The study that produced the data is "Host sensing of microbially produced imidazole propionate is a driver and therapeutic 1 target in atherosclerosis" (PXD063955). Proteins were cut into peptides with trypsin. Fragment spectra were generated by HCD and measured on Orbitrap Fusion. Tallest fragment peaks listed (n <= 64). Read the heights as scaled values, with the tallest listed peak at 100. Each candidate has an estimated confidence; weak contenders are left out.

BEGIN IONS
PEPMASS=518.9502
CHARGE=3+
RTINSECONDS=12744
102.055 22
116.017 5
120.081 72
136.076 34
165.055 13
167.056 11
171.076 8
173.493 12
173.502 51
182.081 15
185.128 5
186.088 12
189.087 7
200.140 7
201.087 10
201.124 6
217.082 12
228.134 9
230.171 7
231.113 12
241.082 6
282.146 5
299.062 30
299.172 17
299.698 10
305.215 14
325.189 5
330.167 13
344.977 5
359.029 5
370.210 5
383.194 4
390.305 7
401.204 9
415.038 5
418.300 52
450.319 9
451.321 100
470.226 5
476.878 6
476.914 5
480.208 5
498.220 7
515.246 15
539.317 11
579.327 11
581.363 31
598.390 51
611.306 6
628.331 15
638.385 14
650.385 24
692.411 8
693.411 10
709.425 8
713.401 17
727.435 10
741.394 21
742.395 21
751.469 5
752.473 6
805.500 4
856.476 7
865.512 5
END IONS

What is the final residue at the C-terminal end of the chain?
K (lysine).

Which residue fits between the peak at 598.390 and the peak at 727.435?
Between the peaks lies a gap of 129.045, matching glutamate (E), for which the residue mass is 129.043.

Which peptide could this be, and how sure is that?
TDIANLAEEFK[TMTpro] (high)

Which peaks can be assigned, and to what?
Imm-E at 102.055, Imm-F at 120.081, a2 at 189.087, b2 at 217.082, int IAN at 299.172, y2^2+ at 299.698, whole tag at 305.215, b3 at 330.167, int ANLA at 370.210, b4-H2O at 383.194, b4 at 401.204, y1 at 451.321, b5-NH3 at 498.220, b5 at 515.246, y2-NH3 at 581.363, y2 at 598.390, b6-NH3 at 611.306, b6 at 628.331, y3-H2O at 709.425, y3 at 727.435, y4 at 856.476